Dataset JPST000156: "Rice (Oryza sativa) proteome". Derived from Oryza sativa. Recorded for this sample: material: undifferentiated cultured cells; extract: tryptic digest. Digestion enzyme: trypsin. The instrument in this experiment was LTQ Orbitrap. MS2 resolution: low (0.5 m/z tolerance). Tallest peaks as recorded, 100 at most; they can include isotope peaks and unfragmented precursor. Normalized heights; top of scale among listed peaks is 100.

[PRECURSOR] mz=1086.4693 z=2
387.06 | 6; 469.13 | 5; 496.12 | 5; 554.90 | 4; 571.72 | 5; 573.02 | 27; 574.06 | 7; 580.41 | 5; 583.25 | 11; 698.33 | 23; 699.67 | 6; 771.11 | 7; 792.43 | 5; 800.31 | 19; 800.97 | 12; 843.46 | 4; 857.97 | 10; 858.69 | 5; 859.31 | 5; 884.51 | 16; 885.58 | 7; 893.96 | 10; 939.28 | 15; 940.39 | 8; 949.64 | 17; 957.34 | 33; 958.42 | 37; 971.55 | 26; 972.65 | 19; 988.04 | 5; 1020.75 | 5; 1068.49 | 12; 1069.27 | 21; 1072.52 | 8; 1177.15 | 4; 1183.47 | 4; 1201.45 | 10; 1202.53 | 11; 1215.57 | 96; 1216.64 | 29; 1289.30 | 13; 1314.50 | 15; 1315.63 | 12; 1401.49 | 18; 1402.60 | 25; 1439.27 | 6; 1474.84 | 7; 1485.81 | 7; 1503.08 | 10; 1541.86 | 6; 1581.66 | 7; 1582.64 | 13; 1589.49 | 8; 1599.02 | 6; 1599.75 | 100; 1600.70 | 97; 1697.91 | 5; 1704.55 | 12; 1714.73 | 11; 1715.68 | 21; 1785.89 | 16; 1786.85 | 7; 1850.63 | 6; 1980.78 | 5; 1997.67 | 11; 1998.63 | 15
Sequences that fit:
1. AWEADPTSVDESWDNFFR, 99%
Elemental formula: C98H130N24O33
Calculated monoisotopic mass: 2170.9232 Da
Share of listed intensity explained: 73%
Bonds covered: 14 of 17
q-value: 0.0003
Neutral mass: 2170.924 Da
Stretches of unproven order: A1-E3, P6-T7
Explained peaks:
387.06  b_3
469.13  y_3
573.02  b_5
574.06  b_5 isotope
583.25  y_4
698.33  y_5
771.11  b_7
800.31  y_13 2+
857.97  y_14 2+
884.51  y_6
885.58  y_6 isotope
939.28  b_9-H2O
940.39  b_9-H2O isotope
957.34  b_9
971.55  y_7
972.65  y_7 isotope
1072.52  b_10
1183.47  b_11-H2O
1201.45  b_11
1215.57  y_9
1216.64  y_9 isotope
1314.50  y_10
1315.63  y_10 isotope
1401.49  y_11
1474.84  b_13
1485.81  y_12-NH3
1581.66  y_13-H2O
1582.64  y_13-NH3
1589.49  b_14
1599.75  y_13
1600.70  y_13 isotope
1697.91  y_14-NH3
1714.73  y_14
1785.89  y_15
1786.85  y_15 isotope
1850.63  b_16
1980.78  b_17-NH3
1997.67  b_17
1998.63  b_17 isotope